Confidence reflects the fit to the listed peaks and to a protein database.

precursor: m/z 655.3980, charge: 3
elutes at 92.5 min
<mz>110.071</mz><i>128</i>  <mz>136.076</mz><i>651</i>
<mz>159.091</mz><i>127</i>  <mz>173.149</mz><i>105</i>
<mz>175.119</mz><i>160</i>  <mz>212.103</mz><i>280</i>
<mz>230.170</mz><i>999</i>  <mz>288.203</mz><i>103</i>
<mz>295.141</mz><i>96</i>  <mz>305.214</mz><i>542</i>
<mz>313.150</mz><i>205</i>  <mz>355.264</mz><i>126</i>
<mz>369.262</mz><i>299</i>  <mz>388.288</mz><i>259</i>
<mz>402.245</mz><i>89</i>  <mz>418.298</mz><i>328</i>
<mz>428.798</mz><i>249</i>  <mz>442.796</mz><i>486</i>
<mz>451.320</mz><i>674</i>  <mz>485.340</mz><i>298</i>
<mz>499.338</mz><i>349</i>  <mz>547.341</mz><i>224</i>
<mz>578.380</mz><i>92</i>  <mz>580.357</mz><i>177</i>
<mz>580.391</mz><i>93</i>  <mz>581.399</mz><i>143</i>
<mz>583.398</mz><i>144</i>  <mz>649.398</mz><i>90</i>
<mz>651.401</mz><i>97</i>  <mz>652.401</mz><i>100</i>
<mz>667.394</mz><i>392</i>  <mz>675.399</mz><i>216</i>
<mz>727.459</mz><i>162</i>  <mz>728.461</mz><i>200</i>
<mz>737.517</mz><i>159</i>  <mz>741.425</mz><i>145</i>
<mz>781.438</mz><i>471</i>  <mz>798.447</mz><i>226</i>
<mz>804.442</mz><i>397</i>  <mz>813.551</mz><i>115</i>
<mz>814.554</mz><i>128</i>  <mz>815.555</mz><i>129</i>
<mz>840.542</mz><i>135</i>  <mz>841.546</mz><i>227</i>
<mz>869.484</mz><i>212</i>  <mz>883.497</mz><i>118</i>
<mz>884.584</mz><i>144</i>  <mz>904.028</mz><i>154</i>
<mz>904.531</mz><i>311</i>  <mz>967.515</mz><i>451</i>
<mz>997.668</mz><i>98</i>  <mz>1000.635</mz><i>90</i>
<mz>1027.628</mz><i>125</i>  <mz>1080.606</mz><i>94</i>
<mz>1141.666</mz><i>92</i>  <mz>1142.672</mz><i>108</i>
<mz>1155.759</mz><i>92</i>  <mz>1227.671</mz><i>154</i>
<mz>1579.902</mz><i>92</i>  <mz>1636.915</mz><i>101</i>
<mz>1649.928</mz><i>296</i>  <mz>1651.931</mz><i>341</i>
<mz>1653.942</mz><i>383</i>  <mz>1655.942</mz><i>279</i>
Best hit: (tmtpro)-K(tmtpro)FIWNSEK(tmtpro)
Reliability: confident, 99%
Mods: a TMTpro tag on the N-terminus, a TMTpro tag on K1 and a TMTpro tag on K8
Calculated mass: 1963.1713 Da
Precursor mass error: +0.5 ppm
Explained intensity: 32%
Bond coverage: 7 of 7
Taxon: Homo sapiens
Observed mass: 1963.172 Da
Annotated peaks: y1 451.320, tag ion 305.214, b2++ 442.796, y4 781.438, y5 967.515, y3 667.394, b3++ 499.338, b1++ 369.262, y2 580.357, b1 737.517, y7 1227.671, b2 884.584, imm(W) 159.091, b3 997.668, y6 1080.606, b5++ 649.398

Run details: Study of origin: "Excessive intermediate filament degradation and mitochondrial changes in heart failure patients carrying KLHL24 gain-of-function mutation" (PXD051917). Sample: Homo sapiens. For digestion, trypsin was used. Fragment spectra were generated by HCD and measured on Orbitrap Exploris 480.